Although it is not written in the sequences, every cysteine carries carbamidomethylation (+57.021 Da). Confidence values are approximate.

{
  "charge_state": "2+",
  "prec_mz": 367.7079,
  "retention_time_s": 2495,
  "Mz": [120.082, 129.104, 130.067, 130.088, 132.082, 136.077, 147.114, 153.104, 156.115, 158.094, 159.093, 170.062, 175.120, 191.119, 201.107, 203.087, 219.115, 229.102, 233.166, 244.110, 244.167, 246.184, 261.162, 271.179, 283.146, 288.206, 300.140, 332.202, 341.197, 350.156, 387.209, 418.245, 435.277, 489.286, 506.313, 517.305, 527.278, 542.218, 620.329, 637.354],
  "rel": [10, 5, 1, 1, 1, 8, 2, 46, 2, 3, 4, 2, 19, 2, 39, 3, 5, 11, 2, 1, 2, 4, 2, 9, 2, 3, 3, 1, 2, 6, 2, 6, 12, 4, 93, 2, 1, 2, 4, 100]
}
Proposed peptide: PMAFLR - very strong
Precursor mass error: +9.2 ppm; Share of listed intensity explained: 79%; Taxon: Homo sapiens; Observed mass: 733.401 Da; Order taken from the database: none
Assignments: 175.12 is y1 +R | 288.21 is y2 +L | 435.28 is y3 +F | 506.31 is y4 +A | 637.35 is y5 +M | 229.10 is b2 +PM | 300.14 is b3 +A | 158.09 is y1-NH3 | 271.18 is y2-NH3 | 418.25 is y3-NH3 | 489.29 is y4-NH3 | 620.33 is y5-NH3 | 201.11 is a2 | 191.12 is internal AF-CO | 203.09 is internal MA | 219.12 is internal AF | 233.17 is internal FL-CO | 261.16 is internal FL | 332.20 is internal AFL | 350.16 is internal MAF | 120.08 is immonium F

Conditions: Sampled organism(s): Homo sapiens. Protease: trypsin. Spectra were acquired by HCD fragmentation.